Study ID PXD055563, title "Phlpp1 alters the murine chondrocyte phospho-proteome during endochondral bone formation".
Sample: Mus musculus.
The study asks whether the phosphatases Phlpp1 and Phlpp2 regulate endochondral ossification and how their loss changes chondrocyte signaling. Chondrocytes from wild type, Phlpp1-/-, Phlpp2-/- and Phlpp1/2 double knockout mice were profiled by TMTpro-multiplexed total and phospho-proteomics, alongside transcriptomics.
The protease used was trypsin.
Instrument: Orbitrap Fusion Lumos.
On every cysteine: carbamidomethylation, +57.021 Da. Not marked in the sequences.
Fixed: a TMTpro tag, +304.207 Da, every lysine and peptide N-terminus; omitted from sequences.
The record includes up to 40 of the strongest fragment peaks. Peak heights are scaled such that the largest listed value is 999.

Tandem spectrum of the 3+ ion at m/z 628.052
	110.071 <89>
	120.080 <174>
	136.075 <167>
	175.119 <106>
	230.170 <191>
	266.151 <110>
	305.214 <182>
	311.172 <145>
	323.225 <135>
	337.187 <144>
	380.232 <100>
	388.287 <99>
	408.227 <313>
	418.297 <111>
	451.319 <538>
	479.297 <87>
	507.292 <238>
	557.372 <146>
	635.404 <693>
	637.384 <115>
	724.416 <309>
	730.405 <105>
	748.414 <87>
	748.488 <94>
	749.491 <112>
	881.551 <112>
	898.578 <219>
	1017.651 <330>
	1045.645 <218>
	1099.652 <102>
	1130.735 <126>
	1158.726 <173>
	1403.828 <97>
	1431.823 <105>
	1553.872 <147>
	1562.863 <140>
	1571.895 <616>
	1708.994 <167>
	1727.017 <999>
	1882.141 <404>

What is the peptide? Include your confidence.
{"RLPLNFLSGEK": "secure"}

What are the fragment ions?
451.319 (y(1)), 637.384 (y(3)), 724.416 (y(4)), 898.578 (b(5)), 1045.645 (b(6)), 1158.726 (b(7)), 1431.823 (b(10)), 1403.828 (y(10)-H2O), 557.372 (b(2)-NH3), 881.551 (b(5)-NH3), 1017.651 (a(6)), 1130.735 (a(7)), 1882.141 (prec), 120.080 (imm. F), 305.214 (whole tag)